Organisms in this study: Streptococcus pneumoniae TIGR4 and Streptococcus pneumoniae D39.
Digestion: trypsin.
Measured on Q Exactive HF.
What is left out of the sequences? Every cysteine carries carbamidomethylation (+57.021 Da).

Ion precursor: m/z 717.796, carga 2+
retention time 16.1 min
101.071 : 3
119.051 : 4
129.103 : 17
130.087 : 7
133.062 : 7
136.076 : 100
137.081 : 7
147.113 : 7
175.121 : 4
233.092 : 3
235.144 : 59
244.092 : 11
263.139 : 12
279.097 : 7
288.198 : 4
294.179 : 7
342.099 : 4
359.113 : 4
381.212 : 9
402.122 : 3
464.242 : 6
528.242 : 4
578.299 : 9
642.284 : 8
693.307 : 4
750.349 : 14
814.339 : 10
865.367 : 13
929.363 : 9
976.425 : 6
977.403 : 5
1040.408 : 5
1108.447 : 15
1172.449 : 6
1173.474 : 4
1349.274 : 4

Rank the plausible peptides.
* VYDQDGDNM[+15.9949]SFK (very high)

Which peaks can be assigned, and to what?
- 147.11: y_1
- 294.18: y_2
- 381.21: y_3
- 528.24: y_4
- 642.28: y_5
- 814.34: y_7
- 929.36: y_8
- 1172.45: y_10
- 263.14: b_2
- 129.10: y_1-18
- 130.09: y_1-17
- 865.37: y_8-64
- 1040.41: y_9-17
- 1108.45: y_10-64
- 235.14: a_2
- 244.09: DQ internal
- 279.10: YD internal
- 402.12: DGDN internal
- 101.07: Imm-Q
- 136.08: Imm-Y
- 137.08: Imm-Y iso1

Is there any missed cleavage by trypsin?
None were missed.